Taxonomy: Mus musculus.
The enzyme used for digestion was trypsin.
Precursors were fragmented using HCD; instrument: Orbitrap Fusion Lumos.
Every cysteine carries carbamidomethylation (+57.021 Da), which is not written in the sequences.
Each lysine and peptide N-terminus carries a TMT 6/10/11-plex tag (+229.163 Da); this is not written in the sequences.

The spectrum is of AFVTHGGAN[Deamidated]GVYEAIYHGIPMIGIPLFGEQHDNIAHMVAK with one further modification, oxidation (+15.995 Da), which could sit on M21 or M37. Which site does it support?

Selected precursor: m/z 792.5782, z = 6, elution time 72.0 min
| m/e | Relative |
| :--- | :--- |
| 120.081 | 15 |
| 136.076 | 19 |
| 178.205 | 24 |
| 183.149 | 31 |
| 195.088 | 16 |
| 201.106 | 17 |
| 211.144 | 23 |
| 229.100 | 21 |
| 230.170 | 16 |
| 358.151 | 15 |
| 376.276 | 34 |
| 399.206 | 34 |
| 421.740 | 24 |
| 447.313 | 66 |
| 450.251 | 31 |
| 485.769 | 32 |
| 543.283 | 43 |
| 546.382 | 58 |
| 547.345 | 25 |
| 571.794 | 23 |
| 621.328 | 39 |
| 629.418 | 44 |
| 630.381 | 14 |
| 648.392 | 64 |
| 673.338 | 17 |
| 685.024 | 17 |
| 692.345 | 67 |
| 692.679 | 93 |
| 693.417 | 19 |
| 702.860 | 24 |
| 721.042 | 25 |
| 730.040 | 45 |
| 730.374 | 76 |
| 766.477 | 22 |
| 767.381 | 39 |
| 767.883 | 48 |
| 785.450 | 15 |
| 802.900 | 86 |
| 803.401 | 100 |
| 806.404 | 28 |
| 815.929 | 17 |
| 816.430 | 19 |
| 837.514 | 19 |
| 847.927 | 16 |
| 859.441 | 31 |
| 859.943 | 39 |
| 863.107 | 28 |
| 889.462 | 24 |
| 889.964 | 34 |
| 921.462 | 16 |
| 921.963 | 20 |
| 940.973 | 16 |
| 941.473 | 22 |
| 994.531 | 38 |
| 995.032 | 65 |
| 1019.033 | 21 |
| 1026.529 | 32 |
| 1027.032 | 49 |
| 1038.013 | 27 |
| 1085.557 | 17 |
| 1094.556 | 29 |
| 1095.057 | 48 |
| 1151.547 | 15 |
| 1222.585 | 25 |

The modification must be on M37, not on M21, to fit y4 at 693.417, y14 2+ at 921.462 and y16 2+ at 1026.529. AFVTHGGAN[Deamidated]GVYEAIYHGIPMIGIPLFGEQHDNIAHM[Oxidation]VAK, modified at M37.

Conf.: very strong, 98%
Annotation:
F immonium 120.081
Y immonium 136.076
internal-IP-CO 183.149
internal-HG 195.088
internal-PM-CO 201.106
internal-IP 211.144
internal-PM 229.100
intact tag 230.170
internal-YHG 358.151
y1 376.276
internal-GIPM 399.206
b6 2+ 421.740
y2 447.313
b7 2+ 450.251
b8 2+ 485.769
b9 2+ 543.283
y3 546.382
b3 547.345
b10 2+ 571.794
b11 2+ 621.328
y4-CH4SO 629.418
b4-H2O 630.381
b4 648.392
b17 3+ 673.338
b18 3+ 692.345
b18 3+ M+1 692.679
y4 693.417
b12 2+ 702.860
b19 3+ 730.040
b19 3+ M+1 730.374
y5-CH4SO 766.477
b13 2+ 767.381
b13 2+ M+1 767.883
b5 785.450
b14 2+ 802.900
b14 2+ M+1 803.401
y13-CH4SO 2+ 815.929
y13-CH4SO 2+ M+1 816.430
y6-CH4SO 837.514
y13 2+ 847.927
b15 2+ 859.441
b15 2+ M+1 859.943
y14-CH4SO 2+ 889.462
y14-CH4SO 2+ M+1 889.964
y14 2+ 921.462
y14 2+ M+1 921.963
b16 2+ 940.973
b16 2+ M+1 941.473
y16-CH4SO 2+ 994.531
y16-CH4SO 2+ M+1 995.032
y16 2+ 1026.529
y16 2+ M+1 1027.032
b18 2+ 1038.013
b9 1085.557
b19 2+ 1094.556
b19 2+ M+1 1095.057